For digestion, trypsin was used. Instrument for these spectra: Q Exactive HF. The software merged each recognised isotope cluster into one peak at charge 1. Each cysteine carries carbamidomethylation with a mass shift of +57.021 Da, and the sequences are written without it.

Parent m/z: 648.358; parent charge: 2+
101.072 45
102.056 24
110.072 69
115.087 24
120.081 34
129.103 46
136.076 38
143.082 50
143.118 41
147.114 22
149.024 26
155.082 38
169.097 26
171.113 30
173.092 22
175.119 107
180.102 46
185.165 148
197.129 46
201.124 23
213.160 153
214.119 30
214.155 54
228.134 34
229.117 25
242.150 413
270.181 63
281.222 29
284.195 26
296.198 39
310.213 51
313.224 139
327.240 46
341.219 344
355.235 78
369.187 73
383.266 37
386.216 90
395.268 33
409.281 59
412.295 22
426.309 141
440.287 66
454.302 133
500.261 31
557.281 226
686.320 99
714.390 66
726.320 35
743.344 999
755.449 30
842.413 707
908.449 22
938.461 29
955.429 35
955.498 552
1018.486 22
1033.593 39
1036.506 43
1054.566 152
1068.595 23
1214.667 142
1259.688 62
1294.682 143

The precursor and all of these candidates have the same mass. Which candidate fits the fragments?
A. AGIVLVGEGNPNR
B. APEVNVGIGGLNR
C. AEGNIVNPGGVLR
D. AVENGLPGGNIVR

Candidate A.

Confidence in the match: confident
Identified fragments:
  743.344 y7+
  842.413 y8+
  955.498 y9+
  242.150 b3+
  341.219 b4+
  557.281 y5+
  213.160 int IV
  1054.566 y10+
  185.165 int IV-CO
  426.309 a5+
  313.224 a4+
  454.302 b5+
  175.119 y1+
  686.320 y6+
  386.216 y3+
  369.187 y3-NH3+
  270.181 int GIV
  214.155 a3+
  101.072 a2+
  143.118 int GI-CO
  383.266 int GIVL
  726.320 y7-NH3+
  500.261 y4+
  171.113 int GI
  102.056 immonium E